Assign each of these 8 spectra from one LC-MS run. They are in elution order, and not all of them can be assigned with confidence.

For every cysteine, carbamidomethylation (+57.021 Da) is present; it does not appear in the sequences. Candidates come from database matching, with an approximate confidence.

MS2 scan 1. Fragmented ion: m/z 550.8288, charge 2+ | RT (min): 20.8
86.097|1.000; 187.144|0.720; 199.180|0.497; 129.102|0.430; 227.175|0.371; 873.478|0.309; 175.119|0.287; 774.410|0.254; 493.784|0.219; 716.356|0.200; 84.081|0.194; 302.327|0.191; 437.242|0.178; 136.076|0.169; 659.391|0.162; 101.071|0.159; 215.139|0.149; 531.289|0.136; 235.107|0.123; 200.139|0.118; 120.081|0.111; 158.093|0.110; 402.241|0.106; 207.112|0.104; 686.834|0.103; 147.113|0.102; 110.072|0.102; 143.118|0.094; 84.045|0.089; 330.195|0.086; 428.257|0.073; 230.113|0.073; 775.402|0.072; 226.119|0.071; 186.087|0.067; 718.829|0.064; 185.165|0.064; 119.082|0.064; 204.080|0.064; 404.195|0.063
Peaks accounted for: 175.119: y1; 402.241: y4; 531.289: y5; 330.195: y6²⁺; 774.410: y7; 873.478: y8; 437.242: y8²⁺; 493.784: y9²⁺; 227.175: b2; 158.093: y1-NH3; 199.180: a2; 84.045: immonium E-H2O; 84.081: immonium K-NH3; 86.097: immonium L/I
Best hit: ILVDKEGGIR at M+1
Match probability: 99%
Organism: Giardia duodenalis
Observed mass: 1099.643 Da (M+1 peak)
Order not shown by the fragments: G7-I9

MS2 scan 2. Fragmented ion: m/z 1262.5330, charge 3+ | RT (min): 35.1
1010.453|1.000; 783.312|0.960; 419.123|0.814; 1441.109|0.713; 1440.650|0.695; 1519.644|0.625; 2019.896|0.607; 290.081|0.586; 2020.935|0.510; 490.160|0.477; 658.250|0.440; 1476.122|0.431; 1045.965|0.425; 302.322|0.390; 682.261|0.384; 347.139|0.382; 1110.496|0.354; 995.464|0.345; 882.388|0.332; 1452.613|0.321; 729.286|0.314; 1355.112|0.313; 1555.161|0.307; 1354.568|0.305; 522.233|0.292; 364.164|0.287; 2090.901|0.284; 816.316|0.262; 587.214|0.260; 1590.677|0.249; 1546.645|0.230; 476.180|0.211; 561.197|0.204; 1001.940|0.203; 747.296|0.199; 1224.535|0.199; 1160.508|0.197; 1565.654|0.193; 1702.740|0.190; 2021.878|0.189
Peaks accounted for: 364.164: y3; 522.233: y5; 682.261: y6; 783.312: y7; 882.388: y8; 995.464: y9; 1110.496: y10; 1224.535: y11; 1452.613: y13; 1702.740: y15; 2019.896: y18; 1010.453: y18²⁺; 2090.901: y19; 1045.965: y19²⁺; 1476.122: y27²⁺; 1519.644: y28²⁺; 1555.161: y29²⁺; 1590.677: y30²⁺; 347.139: b3; 476.180: b4; 747.296: b7; 1001.940: y18-NH3²⁺; 1546.645: y29-NH3²⁺; 587.214: b5-H2O; 658.250: b6-H2O; 729.286: b7-H2O; 816.316: b8-H2O; 290.081: int CE; 419.123: int CEE; 490.160: int CEEA
Best hit: SVCEEAASAGDTCQVEAPGYHLNNNDLVTCSAGCK at M+1
Match probability: 98%
Observed mass: 3784.577 Da (M+1 peak)
Order not shown by the fragments: S1-C3, A9-E16, P18-Y20, H21-L22, S31-A32, G33-K35

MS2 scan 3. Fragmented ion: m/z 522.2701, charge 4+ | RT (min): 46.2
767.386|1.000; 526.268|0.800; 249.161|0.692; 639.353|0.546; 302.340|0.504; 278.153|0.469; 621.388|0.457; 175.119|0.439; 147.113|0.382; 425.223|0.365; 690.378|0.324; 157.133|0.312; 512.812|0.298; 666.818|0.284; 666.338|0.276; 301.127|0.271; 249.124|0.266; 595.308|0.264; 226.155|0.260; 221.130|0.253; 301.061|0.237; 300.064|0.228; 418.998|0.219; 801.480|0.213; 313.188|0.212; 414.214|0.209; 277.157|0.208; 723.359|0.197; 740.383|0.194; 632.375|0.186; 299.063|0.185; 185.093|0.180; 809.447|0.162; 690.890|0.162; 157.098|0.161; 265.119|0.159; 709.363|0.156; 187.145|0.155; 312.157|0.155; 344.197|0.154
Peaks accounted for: 147.113: y1; 278.153: y2; 425.223: y3; 526.268: y4; 639.353: y5; 666.338: y17³⁺; 185.093: b2; 313.188: b3; 157.098: b3²⁺; 740.383: b7; 666.818: b12²⁺; 723.359: b13²⁺
Best hit: SPKPCGLKDYEGLLTFMK at M+2
Match probability: 99%
Observed mass: 2085.051 Da (M+2 peak)
Order not shown by the fragments: P4-L7, K8-G12

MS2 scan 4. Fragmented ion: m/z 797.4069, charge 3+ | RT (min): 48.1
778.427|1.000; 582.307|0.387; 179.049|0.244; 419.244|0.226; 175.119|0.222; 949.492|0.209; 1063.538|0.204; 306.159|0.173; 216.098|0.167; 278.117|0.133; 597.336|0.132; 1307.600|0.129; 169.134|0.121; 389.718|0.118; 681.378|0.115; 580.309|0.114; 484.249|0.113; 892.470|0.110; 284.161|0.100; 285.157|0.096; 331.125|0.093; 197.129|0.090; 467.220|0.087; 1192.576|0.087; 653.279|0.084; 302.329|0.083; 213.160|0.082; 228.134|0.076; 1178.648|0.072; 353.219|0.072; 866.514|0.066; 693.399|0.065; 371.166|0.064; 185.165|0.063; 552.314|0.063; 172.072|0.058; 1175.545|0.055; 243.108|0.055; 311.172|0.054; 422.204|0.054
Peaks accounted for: 175.119: y1; 306.159: y2; 419.244: y3; 582.307: y4; 681.378: y5; 778.427: y6; 389.718: y6²⁺; 892.470: y7; 949.492: y8; 1063.538: y9; 1192.576: y10; 1307.600: y11; 228.134: b2; 285.157: b3; 484.249: b5; 597.336: b6; 866.514: b9; 1175.545: y10-NH3; 467.220: b5-NH3; 580.309: b6-NH3; 693.399: b7-NH3; 169.134: int PV-CO; 172.072: int NG; 197.129: int PV; 216.098: int SQ; 243.108: int NGA; 311.172: int NPV; 331.125: int SQD; 371.166: int NGAQ
Best hit: INGAQLLGVSQDENGNPVYLMR at M+2
Match probability: 99%
Organism: Giardia duodenalis
Observed mass: 2389.199 Da (M+2 peak)
Order not shown by the fragments: I1-N2, A4-Q5, L7-V9, S10-Q11

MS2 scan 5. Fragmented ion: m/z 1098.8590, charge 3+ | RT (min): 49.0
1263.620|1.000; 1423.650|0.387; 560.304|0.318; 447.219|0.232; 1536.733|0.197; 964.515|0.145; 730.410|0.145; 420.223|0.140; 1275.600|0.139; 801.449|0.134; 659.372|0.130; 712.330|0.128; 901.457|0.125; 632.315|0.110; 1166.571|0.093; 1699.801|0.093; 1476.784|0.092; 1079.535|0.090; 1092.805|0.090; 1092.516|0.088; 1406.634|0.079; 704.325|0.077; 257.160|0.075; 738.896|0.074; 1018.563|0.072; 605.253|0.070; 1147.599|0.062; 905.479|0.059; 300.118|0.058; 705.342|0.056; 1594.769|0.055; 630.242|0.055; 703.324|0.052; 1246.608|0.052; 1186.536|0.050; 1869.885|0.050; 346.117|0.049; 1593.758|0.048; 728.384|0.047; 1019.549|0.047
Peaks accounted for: 447.219: y4; 560.304: y5; 659.372: y6; 730.410: y7; 801.449: y8; 964.515: y9; 1079.535: y10; 1166.571: y11; 1263.620: y12; 632.315: y12²⁺; 1423.650: y13; 712.330: y13²⁺; 1536.733: y14; 1699.801: y15; 257.160: b3; 420.223: b4; 905.479: b9; 1018.563: b10; 1147.599: b11; 1593.758: b15; 1406.634: y13-NH3; 703.324: y13-H2O²⁺; 1092.516: parent-NH3³⁺; 300.118: int PSD; 346.117: int NCA; 605.253: int PSDYAA; 1594.769: b15 isotope
Best hit: AGKYPSTSLLETNCAYLCPSDYAAVLGNEK at M+2
Match probability: 99%
Observed mass: 3293.555 Da (M+2 peak)
Order not shown by the fragments: A1-K3, P5-L9, T12-A15, G27-K30

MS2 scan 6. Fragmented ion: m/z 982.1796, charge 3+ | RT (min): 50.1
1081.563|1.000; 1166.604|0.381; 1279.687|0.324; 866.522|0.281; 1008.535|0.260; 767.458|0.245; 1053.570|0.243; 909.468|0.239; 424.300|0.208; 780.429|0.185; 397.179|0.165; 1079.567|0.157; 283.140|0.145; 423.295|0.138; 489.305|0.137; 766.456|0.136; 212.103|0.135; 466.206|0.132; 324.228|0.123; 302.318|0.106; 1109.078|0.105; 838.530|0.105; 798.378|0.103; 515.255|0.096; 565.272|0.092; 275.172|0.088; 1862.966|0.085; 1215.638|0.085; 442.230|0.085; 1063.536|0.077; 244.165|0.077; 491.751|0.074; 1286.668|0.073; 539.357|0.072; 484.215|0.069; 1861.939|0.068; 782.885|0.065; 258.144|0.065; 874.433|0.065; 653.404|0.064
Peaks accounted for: 275.172: y2; 489.305: y4; 780.429: y6; 909.468: y7; 1008.535: y8; 1079.567: y9; 1166.604: y10; 1279.687: y11; 1861.939: y17; 515.255: b4; 798.378: b7; 491.751: b9²⁺; 1081.563: b10; 782.885: b15²⁺; 258.144: y2-NH3; 874.433: y16-NH3²⁺; 1063.536: b10-H2O; 1053.570: a10; 212.103: int PN; 283.140: int QPG; 484.215: int PNANS
Best hit: ERTQPGELAVPNANSVLSAVEYQTIQK at M+2
Match probability: 98%
Observed mass: 2943.517 Da (M+2 peak)
Order not shown by the fragments: E1-Q4, P5-E7, L8-A9, P11-S15, Y22-Q23, T24-I25, Q26-K27

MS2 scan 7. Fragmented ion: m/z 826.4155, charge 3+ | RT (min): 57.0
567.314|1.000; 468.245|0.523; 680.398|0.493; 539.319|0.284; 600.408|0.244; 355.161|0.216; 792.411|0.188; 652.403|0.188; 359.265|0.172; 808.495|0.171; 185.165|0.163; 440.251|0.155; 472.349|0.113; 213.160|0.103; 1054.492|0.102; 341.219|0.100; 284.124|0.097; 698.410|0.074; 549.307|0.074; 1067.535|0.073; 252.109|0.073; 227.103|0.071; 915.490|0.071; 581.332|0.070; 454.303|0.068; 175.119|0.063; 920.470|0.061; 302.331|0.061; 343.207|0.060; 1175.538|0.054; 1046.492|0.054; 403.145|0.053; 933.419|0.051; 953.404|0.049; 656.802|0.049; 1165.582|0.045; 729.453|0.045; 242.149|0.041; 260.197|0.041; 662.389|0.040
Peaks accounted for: 175.119: y1; 343.207: y3; 792.411: y7; 920.470: y8; 1067.535: y9; 213.160: b2; 185.165: a2
Best hit: LVESSFWNFDALFQPQSHPAR at M+1
Match probability: 80%
Observed mass: 2476.225 Da (M+1 peak)

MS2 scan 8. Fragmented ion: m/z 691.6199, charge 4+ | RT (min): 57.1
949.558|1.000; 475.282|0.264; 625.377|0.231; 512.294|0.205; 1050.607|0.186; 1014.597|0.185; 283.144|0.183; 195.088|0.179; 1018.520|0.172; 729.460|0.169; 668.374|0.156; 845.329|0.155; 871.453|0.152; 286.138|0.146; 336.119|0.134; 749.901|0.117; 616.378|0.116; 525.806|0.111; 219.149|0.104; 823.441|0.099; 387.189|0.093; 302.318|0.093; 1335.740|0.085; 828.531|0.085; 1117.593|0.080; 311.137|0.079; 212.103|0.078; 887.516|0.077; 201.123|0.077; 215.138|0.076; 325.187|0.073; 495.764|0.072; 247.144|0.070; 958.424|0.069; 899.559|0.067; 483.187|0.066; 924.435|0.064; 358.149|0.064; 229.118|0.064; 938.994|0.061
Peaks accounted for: 512.294: y4; 625.377: y5; 949.558: y8; 475.282: y8²⁺; 1050.607: y9; 525.806: y9²⁺; 1335.740: y12; 668.374: y12²⁺; 749.901: y13²⁺; 823.441: y14²⁺; 229.118: b2; 871.453: b8; 1018.520: b9; 1117.593: b10; 201.123: a2; 212.103: int PN; 215.138: int LT; 219.149: int FV-CO; 247.144: int FV; 283.144: int FY-CO; 286.138: int GDL; 311.137: int FY; 325.187: int PNI; 336.119: int YGD; 387.189: int GDLT; 483.187: int FYGD
Best hit: IDKTNIGEFVFYGDLTPNIISHLR at M+1
Match probability: 90%
Organism: Giardia duodenalis
Observed mass: 2762.450 Da (M+1 peak)
Order not shown by the fragments: I1-D2, K3-E8, G13-L15, P17-I19, S21-R24

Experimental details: The analysed material came from Giardia duodenalis assemblage B. The study tests how stable transfection with a plasmid expressing a foreign gene (E. coli glucuronidase A, GusA, with a puromycin resistance marker) changes the whole proteome of Giardia lamblia WBC6 trophozoites. Untransfected and GusA-transfected trophozoites were compared by label-free shotgun proteomics with three biological replicates each and three repeat injections. Trophozoite pellets lysed in 8 M urea, reduced, alkylated, acetone precipitated, trypsin digested; 500 ng injected in triplicate on EASY-nLC 1000 C18 60 min gradient, Q Exactive HF, top-15 data-dependent acquisition. Sample details: strain: WBC6; material: trophozoites; genotype: wild type (untransfected); medium: modified TYI-S-33. Digestion of the proteins employed trypsin. Fragmentation was carried out by HCD, with Q Exactive HF as the instrument.